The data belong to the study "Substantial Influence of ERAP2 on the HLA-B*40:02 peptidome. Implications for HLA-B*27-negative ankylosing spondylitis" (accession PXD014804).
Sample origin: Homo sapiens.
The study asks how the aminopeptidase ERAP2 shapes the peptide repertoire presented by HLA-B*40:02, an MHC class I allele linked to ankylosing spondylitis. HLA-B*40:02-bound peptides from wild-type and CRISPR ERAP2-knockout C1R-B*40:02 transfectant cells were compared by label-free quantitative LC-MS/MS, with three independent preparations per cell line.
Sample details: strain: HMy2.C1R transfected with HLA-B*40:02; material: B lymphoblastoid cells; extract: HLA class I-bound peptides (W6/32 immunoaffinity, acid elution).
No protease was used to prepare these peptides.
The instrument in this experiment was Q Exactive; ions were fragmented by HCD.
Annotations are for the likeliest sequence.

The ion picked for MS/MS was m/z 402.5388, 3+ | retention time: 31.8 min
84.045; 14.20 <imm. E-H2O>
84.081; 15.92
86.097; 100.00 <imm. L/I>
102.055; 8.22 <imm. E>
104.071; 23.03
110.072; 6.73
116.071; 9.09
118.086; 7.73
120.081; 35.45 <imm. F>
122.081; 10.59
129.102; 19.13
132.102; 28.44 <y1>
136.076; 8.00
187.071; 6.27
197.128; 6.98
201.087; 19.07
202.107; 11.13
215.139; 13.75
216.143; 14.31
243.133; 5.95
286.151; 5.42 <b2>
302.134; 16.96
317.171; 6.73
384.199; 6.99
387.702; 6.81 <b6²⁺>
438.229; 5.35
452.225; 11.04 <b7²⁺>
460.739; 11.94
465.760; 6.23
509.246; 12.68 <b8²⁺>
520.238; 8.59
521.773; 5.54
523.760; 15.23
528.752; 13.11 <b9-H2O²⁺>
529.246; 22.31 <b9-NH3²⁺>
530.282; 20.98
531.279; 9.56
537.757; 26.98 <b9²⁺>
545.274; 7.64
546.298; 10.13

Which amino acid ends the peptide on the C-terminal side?
The residue is leucine or isoleucine (L/I).

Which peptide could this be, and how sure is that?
{"REFRGQENGL": "99%"}